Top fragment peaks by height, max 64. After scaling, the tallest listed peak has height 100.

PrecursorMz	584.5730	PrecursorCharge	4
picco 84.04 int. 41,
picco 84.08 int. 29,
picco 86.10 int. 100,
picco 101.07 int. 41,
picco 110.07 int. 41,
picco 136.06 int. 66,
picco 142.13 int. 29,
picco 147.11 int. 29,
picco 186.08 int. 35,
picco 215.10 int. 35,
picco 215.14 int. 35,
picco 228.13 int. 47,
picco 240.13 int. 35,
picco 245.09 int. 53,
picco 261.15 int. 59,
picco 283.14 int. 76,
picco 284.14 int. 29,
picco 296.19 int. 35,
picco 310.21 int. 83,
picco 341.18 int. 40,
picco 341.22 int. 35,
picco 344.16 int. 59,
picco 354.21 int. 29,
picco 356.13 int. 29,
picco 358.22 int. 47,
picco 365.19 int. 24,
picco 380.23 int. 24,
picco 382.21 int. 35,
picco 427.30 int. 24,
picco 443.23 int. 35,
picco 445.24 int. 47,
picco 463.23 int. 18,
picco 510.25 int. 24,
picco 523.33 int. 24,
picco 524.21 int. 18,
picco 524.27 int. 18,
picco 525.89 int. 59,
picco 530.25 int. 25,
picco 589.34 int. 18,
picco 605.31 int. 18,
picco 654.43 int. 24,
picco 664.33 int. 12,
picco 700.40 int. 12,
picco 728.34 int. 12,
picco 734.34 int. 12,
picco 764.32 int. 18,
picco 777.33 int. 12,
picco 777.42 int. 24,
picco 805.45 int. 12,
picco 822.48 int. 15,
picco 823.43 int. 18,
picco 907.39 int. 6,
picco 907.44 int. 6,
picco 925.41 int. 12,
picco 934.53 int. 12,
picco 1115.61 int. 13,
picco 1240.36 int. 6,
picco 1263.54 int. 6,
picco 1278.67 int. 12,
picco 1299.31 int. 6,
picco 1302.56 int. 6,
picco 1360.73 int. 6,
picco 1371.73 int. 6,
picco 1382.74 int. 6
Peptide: LTLVQVVDAPGQVQPM(ox)VVSPNK, fairly confident, 90%
Molecular formula: C103H175N27O32S | Theoretical neutral mass: 2334.2617 Da | Cleavages seen: 7 of 21 | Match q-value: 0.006 | Observed mass: 2334.263 Da
Explained peaks: immonium L/I = 86.10 | b3-H2O = 310.21 | y2 = 261.15 | internal-PM(ox)V = 344.16 | y3 = 358.22 | y4 = 445.24 | immonium Q-NH3 = 84.04 | immonium Q = 101.07 | y3-NH3 = 341.18 | internal-PGQV = 382.21 | b2 = 215.14 | internal-LVQ = 341.22 | internal-PM(ox)VV = 443.23 | immonium K-NH3 = 84.08 | y1 = 147.11 | b4 = 427.30 | b6 = 654.43

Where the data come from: Enzyme: trypsin.